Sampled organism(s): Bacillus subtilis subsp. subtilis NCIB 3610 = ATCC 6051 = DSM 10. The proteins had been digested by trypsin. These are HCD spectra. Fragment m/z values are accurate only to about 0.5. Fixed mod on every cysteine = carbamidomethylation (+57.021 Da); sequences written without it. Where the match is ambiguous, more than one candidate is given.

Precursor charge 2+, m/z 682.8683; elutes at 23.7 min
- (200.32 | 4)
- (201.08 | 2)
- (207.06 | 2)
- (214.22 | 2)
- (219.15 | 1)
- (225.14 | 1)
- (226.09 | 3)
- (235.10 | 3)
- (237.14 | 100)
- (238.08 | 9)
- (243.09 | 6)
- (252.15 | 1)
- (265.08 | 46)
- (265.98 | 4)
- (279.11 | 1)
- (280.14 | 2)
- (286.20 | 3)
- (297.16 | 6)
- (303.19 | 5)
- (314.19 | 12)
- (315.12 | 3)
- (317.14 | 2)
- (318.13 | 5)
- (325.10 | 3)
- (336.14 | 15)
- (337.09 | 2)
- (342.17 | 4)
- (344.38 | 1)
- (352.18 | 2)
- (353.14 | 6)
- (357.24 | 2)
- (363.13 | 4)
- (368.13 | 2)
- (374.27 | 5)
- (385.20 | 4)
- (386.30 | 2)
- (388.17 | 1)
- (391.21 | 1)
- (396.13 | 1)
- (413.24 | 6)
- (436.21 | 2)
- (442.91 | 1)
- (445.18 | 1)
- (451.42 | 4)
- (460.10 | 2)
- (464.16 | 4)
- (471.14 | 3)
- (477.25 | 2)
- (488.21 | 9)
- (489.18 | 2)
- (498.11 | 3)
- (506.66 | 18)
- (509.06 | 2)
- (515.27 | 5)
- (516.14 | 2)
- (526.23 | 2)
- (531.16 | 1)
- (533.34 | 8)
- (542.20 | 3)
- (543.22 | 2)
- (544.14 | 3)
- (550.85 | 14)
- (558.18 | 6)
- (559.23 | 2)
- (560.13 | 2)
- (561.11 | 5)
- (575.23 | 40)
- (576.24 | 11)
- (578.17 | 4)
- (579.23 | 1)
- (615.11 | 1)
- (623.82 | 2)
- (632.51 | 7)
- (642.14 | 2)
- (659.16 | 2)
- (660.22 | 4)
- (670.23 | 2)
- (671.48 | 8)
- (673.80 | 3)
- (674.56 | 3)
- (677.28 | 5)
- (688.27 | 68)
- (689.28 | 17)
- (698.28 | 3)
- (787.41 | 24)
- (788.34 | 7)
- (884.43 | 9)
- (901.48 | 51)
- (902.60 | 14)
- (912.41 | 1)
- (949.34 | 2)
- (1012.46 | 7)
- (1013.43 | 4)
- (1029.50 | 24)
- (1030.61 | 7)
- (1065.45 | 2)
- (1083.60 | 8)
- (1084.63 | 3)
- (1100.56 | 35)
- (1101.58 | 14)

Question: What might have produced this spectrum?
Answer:
1. TYAQNVISNAKR - 99%

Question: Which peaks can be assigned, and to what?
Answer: 237.14 [a2+]; 688.27 [y6+]; 901.48 [y8+]; 265.08 [b2+]; 575.23 [y5+]; 1100.56 [y10+]; 787.41 [y7+]; 1029.50 [y9+]; 689.28 [y6+ M+1]; 336.14 [b3+]; 1101.58 [y10+ M+1]; 550.85 [y10++]; 902.60 [y8+ M+1]; 576.24 [y5+ M+1]; 884.43 [y8-NH3+]; 488.21 [y4+]; 1083.60 [y10-NH3+]; 1030.61 [y9+ M+1]; 788.34 [y7+ M+1]; 1012.46 [y9-NH3+]; 558.18 [y5-NH3+]; 318.13 [b3-H2O+]; 374.27 [y3+]; 515.27 [y9++]; 303.19 [y2+]; 677.28 [b6+]; 561.11 [b5-NH3+]; 660.22 [b6-NH3+]; 464.16 [b4+]; 1013.43 [y9-NH3+ M+1]; 578.17 [b5+]; 1084.63 [y10-NH3+ M+1]; 471.14 [y4-NH3+]; 673.80 [precursor-H2O++]; 286.20 [y2-NH3+]; 659.16 [b6-H2O+]; 560.13 [b5-H2O+]; 559.23 [y5-NH3+ M+1]; 489.18 [y4+ M+1]; 579.23 [b5+ M+1]